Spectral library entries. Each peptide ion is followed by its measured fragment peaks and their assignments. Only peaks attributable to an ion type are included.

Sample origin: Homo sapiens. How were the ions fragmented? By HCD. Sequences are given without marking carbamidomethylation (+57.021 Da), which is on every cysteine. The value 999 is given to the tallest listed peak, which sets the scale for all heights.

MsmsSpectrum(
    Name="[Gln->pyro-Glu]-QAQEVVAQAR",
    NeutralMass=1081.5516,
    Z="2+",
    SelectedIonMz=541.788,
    m_z=[544.32, 440.18, 445.25, 311.14, 643.39, 772.43, 258.11, 539.25, 374.22, 246.16, 175.12, 200.10, 183.08, 511.26, 423.15, 441.75, 754.43, 283.14, 357.18, 428.23, 527.30, 155.08, 412.19],
    h=[999, 635, 611, 579, 327, 233, 216, 142, 132, 126, 90, 86, 54, 53, 48, 48, 47, 46, 45, 36, 20, 19, 17],
    ann=["y5", "b4", "y4", "b3", "y6", "y7", "internal QE", "b5", "y3", "y2", "y1", "internal AQ", "b2", "a5", "b4-NH3", "y8-H2O++", "y7-H2O", "a3", "internal QEV", "y4-NH3", "y5-NH3", "a2", "a4"]
)
Certainty: 0.99

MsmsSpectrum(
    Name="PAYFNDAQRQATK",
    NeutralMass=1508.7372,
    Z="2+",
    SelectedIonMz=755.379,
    m_z=[169.10, 147.11, 120.08, 129.10, 141.10, 332.16, 746.87, 136.08, 130.09, 671.33, 1031.52, 802.46, 1178.59, 706.86, 101.07, 746.38, 248.16, 1341.68],
    h=[999, 742, 682, 651, 589, 529, 432, 420, 407, 365, 344, 304, 292, 245, 237, 203, 198, 158],
    ann=["b2", "y1", "imm F", "y1-H2O", "a2", "b3", "prec-NH3++", "imm Y", "y1-NH3", "y11++", "y9", "y7", "y10", "y12++", "imm Q", "prec-H2O++", "y2", "y11"]
)
Certainty: 0.99

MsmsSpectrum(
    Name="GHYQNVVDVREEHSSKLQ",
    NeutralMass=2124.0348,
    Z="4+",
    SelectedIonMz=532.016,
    m_z=[195.09, 110.07, 600.25, 136.08, 404.88, 147.08, 713.86, 664.33, 167.09, 130.05, 606.82, 358.15, 292.13, 562.32, 699.31, 260.16, 486.20, 820.43, 475.28, 388.25, 416.25],
    h=[999, 479, 458, 455, 413, 343, 342, 335, 306, 245, 237, 214, 186, 180, 178, 157, 145, 144, 97, 96, 95],
    ann=["b2", "imm H", "b5", "imm Y", "y10+++", "y1", "y12++", "y11++", "a2", "y1-NH3", "y10++", "b3", "internal YQ", "y5", "b6", "y2", "b4", "y14++", "y4", "y3", "internal SSKL"]
)
Certainty: 0.99

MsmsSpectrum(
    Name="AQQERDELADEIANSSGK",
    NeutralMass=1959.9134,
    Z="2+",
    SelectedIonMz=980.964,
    m_z=[1285.56, 1156.52, 971.96, 563.28, 1398.65, 1469.68, 378.20, 1583.73, 291.17, 492.24, 1330.61, 805.40, 643.28, 204.13, 1041.50, 857.37, 676.36, 728.33, 1670.76, 1441.68, 970.45, 991.46, 1757.79, 147.11, 1370.65, 752.87],
    h=[999, 942, 928, 808, 750, 739, 630, 544, 541, 506, 483, 468, 448, 389, 375, 303, 296, 275, 273, 262, 242, 233, 231, 231, 205, 187],
    ann=["b11", "b10", "prec-H2O++", "y6", "b12", "b13", "y4", "b14", "y3", "y5", "y13-H2O", "y8", "b11++", "y2", "b9", "b7", "y7", "b6", "b15", "a13", "b8", "y10", "b16", "y1", "a12", "y14++"]
)
Certainty: 0.99

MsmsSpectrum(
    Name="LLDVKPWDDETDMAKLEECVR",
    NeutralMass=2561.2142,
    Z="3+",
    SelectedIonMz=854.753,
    m_z=[342.20, 805.39, 997.94, 199.18, 997.44, 692.30, 227.18, 933.48, 1004.52, 563.26, 413.28, 256.14, 284.14, 514.19, 399.17, 1135.56, 434.22, 175.12, 949.41, 228.17, 1250.59, 948.91, 1061.99, 441.27, 643.24, 467.25, 1351.64, 200.14, 328.19, 1061.48, 988.43, 798.86, 159.09, 798.36],
    h=[999, 453, 437, 383, 306, 305, 270, 240, 175, 173, 168, 155, 153, 148, 134, 120, 116, 110, 105, 94, 84, 78, 76, 75, 71, 70, 69, 58, 52, 48, 48, 46, 46, 41],
    ann=["b3", "y6", "y16++ M+1", "a2", "y16++", "y5", "b2", "y7", "y8", "y4", "a4", "internal PW-CO", "internal PW", "internal PWDD", "internal PWD", "y9", "y3", "y1", "y15++ M+1", "internal VK", "y10", "y15++", "y17++ M+1", "b4", "internal PWDDE", "y7++", "y11", "internal AK", "internal LDV", "y17++", "y16-H2O++", "y13++ M+1", "imm W", "y13++"]
)
Certainty: 0.99

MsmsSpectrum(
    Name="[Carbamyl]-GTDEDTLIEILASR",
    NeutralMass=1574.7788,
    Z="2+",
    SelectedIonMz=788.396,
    m_z=[801.48, 688.40, 914.56, 1130.64, 333.19, 1015.62, 446.27, 644.21, 662.23, 757.30, 559.35, 446.15, 299.10, 262.15, 1259.68, 245.08, 317.11, 428.14, 217.08, 175.12, 1374.70, 1356.70, 1112.62, 346.12],
    h=[999, 961, 554, 528, 460, 459, 450, 395, 367, 295, 250, 245, 243, 220, 181, 172, 96, 94, 91, 84, 79, 72, 62, 61],
    ann=["y7", "y6", "y8", "y10", "y3", "y9", "y4", "b6-H2O", "b6", "b7-H2O", "y5", "b4", "b3-H2O", "y2", "y11", "internal DE", "b3", "b4-H2O", "internal TD", "y1", "y12", "y12-H2O", "y10-H2O", "internal TDE"]
)
Certainty: 0.99